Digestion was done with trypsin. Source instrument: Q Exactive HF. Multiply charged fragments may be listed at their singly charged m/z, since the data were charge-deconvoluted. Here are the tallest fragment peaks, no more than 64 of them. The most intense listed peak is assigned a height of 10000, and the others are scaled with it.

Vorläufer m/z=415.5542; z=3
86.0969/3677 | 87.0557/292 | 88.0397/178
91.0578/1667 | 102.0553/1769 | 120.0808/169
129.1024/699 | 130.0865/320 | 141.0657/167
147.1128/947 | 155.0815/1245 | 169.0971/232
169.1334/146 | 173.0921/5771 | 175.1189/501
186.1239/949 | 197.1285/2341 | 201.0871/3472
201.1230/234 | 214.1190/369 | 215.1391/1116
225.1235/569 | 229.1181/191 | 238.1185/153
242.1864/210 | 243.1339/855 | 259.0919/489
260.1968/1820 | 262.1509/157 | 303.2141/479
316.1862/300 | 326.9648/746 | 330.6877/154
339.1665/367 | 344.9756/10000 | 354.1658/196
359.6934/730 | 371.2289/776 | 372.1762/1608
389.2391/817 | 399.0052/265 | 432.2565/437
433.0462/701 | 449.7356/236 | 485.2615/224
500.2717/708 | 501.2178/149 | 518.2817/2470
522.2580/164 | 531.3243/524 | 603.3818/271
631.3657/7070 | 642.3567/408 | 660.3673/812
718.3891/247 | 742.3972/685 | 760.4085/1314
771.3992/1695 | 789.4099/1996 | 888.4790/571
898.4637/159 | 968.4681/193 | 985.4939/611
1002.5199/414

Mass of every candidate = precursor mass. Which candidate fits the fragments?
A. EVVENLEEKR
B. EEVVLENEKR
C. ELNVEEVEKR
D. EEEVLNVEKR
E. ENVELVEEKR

Chosen: C (ELNVEEVEKR). Matching b and y ions: 4 for A, 4 for B, 10 for C, 5 for D and 5 for E.

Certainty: almost certain
Fragment assignments: 86.0969 -> imm L/I | 789.4099 -> y6 | 102.0553 -> a1 | 771.3992 -> y6-H2O | 215.1391 -> a2 | 243.1339 -> b2 | 660.3673 -> y5 | 985.4939 -> y8-NH3 | 888.4790 -> y7 | 225.1235 -> b2-H2O | 531.3243 -> y4 | 175.1189 -> y1 | 303.2141 -> y2 | 432.2565 -> y3 | 1002.5199 -> y8 | 642.3567 -> y5-H2O | 339.1665 -> b3-H2O | 87.0557 -> imm N | 330.6877 -> y5++